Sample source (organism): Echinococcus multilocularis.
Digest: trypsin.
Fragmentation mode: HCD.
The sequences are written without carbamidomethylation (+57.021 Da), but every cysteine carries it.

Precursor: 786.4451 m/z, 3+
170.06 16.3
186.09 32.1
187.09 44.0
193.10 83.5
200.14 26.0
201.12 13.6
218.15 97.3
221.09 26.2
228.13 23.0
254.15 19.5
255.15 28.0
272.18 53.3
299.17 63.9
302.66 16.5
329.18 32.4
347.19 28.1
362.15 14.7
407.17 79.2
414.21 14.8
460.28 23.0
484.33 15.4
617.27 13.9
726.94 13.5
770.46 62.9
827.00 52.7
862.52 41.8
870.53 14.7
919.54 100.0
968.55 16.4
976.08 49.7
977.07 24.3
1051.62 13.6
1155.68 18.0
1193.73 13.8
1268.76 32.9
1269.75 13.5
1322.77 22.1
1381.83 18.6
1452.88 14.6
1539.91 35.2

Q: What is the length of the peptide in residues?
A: It contains 21 residues.

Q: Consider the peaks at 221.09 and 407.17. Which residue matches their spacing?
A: Observed difference: 186.08. Matching residue: tryptophan (W). Residue mass: 186.08.

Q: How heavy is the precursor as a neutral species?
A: It is 2356.313 Da, since (m/z − 1.00728) × 3 gives that value.

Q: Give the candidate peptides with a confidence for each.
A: GYWLNAISAIIERPVTLLEAK
Probability: 99%

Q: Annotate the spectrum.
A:
  218.15 y2
  347.19 y3
  460.28 y4
  870.53 y8
  1155.68 y10
  1268.76 y11
  1452.88 y13
  726.94 y13 2+
  1539.91 y14
  770.46 y14 2+
  827.00 y15 2+
  862.52 y16 2+
  919.54 y17 2+
  976.08 y18 2+
  221.09 b2
  407.17 b3
  200.14 y2-H2O
  201.12 y2-NH3
  329.18 y3-H2O
  617.27 b5-NH3
  193.10 a2
  186.09 int. NA
  228.13 int. LN
  299.17 int. LNA
  414.21 int. WLN

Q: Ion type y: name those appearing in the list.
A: y2, y3, y4, y8, y10, y11, y13, y14, y15, y16, y17 and y18.

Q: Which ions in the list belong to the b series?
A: b2 and b3.